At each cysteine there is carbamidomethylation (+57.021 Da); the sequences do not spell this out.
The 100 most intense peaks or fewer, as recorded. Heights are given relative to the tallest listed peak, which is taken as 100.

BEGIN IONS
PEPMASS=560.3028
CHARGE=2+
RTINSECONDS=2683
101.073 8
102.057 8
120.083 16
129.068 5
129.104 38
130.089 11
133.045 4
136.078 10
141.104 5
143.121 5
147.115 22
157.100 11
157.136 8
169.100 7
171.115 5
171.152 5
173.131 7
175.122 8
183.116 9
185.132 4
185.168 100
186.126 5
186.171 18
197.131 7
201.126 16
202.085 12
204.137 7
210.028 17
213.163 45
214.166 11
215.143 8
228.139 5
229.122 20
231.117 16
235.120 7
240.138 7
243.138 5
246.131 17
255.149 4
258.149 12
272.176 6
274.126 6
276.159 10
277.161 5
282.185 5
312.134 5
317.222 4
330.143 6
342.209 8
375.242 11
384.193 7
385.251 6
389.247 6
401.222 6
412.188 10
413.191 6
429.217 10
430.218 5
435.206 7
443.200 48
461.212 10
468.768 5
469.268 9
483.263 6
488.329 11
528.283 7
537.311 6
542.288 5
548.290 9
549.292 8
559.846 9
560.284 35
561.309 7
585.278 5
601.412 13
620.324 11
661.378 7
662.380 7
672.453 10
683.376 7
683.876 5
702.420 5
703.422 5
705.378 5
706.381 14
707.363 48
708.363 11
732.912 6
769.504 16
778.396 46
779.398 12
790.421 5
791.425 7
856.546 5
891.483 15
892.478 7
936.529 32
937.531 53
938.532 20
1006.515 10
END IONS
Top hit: LDIASSNFPR
How sure: high, 90%
Chemical formula: C49H78N14O16
Precursor error: +17.0 ppm
Matched intensity: 19%
Bond coverage: 7 of 9
Neutral mass: 1118.591 Da
Order taken from the database: S6-F8
Identified fragments:
mz,ion
175.122,y1+
272.176,y2+
620.324,y5+
707.363,y6+
778.396,y7+
891.483,y8+
1006.515,y9+
229.122,b2+
342.209,b3+
255.149,y2-NH3+
201.126,a2+
120.083,imm. F
708.363,y6+ isotope
779.398,y7+ isotope

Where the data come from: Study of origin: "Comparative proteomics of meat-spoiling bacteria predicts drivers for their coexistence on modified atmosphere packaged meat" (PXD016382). Experimental condition: material: bacterial cells; medium: meat simulation medium; time: exponential growth phase. The protease used was trypsin. Instrument = Q Exactive HF-X; fragmentation = HCD.